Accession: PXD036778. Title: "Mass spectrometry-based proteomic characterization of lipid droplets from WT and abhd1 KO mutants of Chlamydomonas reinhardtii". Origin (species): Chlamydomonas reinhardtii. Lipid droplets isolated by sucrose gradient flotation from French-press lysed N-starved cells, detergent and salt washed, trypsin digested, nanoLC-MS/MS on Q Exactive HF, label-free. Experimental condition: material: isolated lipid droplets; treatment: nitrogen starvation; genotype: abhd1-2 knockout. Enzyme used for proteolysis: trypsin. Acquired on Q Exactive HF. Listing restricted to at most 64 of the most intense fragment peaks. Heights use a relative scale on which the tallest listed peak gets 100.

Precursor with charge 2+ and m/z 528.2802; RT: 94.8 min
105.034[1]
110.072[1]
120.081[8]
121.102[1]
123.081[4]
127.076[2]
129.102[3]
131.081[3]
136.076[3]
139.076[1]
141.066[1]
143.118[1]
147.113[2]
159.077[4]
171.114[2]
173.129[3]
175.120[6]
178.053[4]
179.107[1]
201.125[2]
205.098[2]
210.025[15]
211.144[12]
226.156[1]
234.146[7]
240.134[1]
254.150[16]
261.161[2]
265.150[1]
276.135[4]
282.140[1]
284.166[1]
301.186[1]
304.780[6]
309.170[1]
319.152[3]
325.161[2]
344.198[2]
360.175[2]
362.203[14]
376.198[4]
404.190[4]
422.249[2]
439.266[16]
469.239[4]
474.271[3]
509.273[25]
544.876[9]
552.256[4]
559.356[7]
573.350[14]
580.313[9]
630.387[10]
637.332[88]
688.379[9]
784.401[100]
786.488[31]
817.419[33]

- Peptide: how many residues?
  Number of residues: 11.

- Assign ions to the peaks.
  {"147.113": "y_1 +K", "234.146": "y_2 +S", "362.203": "y_4 +GA", "509.273": "y_5 +F", "580.313": "y_6 +A", "637.332": "y_7 +G", "784.401": "y_8 +F", "159.077": "b_2 +AS", "129.102": "y_1-H2O", "141.066": "b_2-H2O", "254.150": "b_3-H2O", "131.081": "a_2", "173.129": "int(SL-CO)", "201.125": "int(SL)", "205.098": "int(FG)", "261.161": "int(LF)", "276.135": "int(FGA)", "120.081": "imm F"}

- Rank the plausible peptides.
  ASLFGAFGASK
Confidence: high, 99%

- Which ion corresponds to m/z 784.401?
  m/z 784.401 is y_8: the last 8 residues (FGAFGASK), charge 1+.

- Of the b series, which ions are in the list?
  b2.

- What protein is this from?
  Mitochondrial carrier protein (CHLRE_06g295400v5, A0A2K3DQJ3), residues 94 to 104.